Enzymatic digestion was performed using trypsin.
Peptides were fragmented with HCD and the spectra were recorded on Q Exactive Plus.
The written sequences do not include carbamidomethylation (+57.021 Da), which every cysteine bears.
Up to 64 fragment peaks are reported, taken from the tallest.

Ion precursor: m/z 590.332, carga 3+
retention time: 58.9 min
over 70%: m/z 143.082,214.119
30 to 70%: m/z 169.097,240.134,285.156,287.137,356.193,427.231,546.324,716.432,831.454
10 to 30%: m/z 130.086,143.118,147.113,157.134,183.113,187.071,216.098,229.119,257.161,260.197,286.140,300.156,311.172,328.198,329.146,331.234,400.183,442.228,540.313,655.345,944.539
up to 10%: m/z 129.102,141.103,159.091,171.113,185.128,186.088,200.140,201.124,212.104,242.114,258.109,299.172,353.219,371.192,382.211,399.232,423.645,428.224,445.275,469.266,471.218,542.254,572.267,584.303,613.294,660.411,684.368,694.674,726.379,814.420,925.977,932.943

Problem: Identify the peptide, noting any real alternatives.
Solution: AAAAAAVDAVLDAITNALK, secure, 98%

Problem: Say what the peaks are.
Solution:
y1-H2O	129.102
y1-NH3	130.086
b2	143.082
y1	147.113
b3	214.119
a4	257.161
y2	260.197
b4	285.156
internal AVD	286.140
internal TNA	287.137
internal NAL	299.172
internal LDA	300.156
a5	328.198
y3	331.234
b5	356.193
a6	399.232
b6	427.231
y4	445.275
y5	546.324

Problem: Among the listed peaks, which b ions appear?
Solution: b2, b3, b4, b5 and b6.

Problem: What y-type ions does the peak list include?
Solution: y1, y2, y3, y4 and y5.